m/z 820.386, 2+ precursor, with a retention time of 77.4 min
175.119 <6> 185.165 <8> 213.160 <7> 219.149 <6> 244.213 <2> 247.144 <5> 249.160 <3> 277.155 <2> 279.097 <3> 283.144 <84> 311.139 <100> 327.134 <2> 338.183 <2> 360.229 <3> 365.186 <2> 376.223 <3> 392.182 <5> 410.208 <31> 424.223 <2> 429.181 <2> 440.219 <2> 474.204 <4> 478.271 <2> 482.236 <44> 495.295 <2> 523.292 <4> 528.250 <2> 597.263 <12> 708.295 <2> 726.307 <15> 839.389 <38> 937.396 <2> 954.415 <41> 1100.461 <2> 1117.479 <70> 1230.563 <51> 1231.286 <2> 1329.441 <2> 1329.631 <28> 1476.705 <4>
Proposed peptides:
- YFVLYDLEDGSYR, 0.99
Modified residues: none; Matched intensity: 96%; Taxon: Entamoeba histolytica; Observed mass: 1638.757 Da
Assigned peaks: 175.119 is y1+, 185.165 is int. VL-CO, 213.160 is int. VL, 219.149 is int. FV-CO, 247.144 is int. FV, 249.160 is int. LY-CO, 277.155 is int. LY, 279.097 is int. YD, 283.144 is a2+, 311.139 is b2+, 338.183 is y2+, 360.229 is int. FVL, 376.223 is int. VLY, 392.182 is int. LYD, 410.208 is b3+, 482.236 is y4+, 495.295 is a4+, 523.292 is b4+, 597.263 is y5+, 708.295 is y6-H2O+, 726.307 is y6+, 839.389 is y7+, 937.396 is y8-NH3+, 954.415 is y8+, 1100.461 is y9-NH3+, 1117.479 is y9+, 1230.563 is y10+, 1329.631 is y11+, 1476.705 is y12+

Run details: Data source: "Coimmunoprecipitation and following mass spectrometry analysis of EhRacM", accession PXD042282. The sample derives from Entamoeba histolytica HM-1:IMSS. The sample: strain: HM-1:IMSS; material: trophozoites; genotype: HA-EhRacM overexpression; treatment: DSP crosslinking; medium: BIS medium; extract: anti-HA co-immunoprecipitation eluate. The enzyme used for digestion was trypsin. Measurements were performed with Orbitrap Fusion Lumos as the instrument.